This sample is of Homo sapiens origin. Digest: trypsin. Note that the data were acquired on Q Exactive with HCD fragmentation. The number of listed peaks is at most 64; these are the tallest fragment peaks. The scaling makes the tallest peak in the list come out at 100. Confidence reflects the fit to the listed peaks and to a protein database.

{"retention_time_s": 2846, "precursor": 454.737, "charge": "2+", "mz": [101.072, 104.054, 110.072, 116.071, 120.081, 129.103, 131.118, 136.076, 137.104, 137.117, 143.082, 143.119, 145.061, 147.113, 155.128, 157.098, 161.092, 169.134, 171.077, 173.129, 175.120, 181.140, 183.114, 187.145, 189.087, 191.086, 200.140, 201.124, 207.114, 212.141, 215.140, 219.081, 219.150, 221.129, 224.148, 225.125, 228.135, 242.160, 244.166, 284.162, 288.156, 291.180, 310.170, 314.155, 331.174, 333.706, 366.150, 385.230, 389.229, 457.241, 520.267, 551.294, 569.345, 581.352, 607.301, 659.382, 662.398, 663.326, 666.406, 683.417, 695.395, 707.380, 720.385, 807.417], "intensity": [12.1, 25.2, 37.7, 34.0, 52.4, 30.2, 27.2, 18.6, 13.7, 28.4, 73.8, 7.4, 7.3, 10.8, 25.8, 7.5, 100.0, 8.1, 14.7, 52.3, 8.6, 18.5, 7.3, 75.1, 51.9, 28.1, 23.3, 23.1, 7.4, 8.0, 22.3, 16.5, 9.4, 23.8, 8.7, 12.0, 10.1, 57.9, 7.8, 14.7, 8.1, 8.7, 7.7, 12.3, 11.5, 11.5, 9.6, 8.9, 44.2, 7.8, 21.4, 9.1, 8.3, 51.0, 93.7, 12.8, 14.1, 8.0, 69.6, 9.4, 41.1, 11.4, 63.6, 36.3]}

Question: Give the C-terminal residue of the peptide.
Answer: That is lysine (K).

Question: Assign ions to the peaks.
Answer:
ion	m/z
Imm-M	104.054
Imm-F	120.081
y1-18	137.117
y1	155.128
a2	161.092
b2-18	171.077
b2	189.087
y2-18	224.148
y2	242.160
b3-18	284.162
int SLS	288.156
int SMF	366.150
y3	389.229
y4	520.267
y5	607.301
y6	720.385
y7	807.417

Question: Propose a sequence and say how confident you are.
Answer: TSLSMFSK[Label:13C(6)15N(2)]
Match confidence: firm
Alternative assignments: none in contention

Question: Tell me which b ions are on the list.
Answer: b2.